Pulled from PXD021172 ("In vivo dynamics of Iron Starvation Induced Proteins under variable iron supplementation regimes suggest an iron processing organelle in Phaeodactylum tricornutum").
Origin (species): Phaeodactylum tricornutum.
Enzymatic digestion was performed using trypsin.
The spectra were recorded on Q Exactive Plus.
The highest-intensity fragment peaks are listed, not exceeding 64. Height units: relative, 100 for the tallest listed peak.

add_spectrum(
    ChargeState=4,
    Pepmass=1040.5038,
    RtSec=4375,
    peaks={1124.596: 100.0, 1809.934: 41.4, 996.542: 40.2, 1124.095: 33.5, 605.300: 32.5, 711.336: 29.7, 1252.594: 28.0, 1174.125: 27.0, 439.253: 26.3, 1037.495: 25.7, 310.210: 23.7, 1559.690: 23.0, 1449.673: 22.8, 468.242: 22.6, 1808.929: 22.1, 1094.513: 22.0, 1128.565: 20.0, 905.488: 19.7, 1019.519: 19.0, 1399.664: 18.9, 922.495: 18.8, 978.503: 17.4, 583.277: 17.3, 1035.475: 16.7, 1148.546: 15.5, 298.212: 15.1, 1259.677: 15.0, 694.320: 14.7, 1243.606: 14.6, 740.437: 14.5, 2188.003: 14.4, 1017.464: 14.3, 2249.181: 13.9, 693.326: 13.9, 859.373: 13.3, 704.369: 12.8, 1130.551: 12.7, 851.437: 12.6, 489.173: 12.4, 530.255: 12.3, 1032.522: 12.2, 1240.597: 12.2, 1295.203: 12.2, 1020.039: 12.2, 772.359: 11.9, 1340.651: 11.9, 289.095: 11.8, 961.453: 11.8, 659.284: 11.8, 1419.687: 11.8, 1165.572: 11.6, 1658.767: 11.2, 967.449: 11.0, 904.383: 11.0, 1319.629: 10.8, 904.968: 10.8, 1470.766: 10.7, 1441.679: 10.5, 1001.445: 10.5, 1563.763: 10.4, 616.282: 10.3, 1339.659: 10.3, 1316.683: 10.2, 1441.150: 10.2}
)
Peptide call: TGSYDQAQALLLPENNKQPGLFDVC[+57.0215]FSQDAFVHSFSK
How sure: high
Other contenders: none close
Modified residues: carbamidomethylation on C25 | Elemental formula: C186H276N48O59S | Monoisotopic mass: 4157.9793 Da | Mass error: +1.6 ppm | Share of listed intensity explained: 37% | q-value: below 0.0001 | Protein: Methyltransferase domain-containing protein (PTTT1_LOCUS41495, A0A8J9SFU0) | Position in protein: 147-183 | Observed mass: 4157.986 Da
Assigned peaks: y4 at 468.242; y5 at 605.300; y6 at 704.369; y7 at 851.437; y8 at 922.495; y9 at 1037.495; y10 at 1165.572; y10^2 at 583.277; y11 at 1252.594; y12 at 1399.664; y13 at 1559.690; y14 at 1658.767; y17^2 at 1017.464; y19 at 2188.003; y19^2 at 1094.513; y25^2 at 1449.673; b10 at 1035.475; b11 at 1148.546; y25-NH3^2 at 1441.150; b9-H2O at 904.383; b11-H2O at 1130.551; internal ALL at 298.212; internal PGLFD at 530.255; internal PENNKQ at 711.336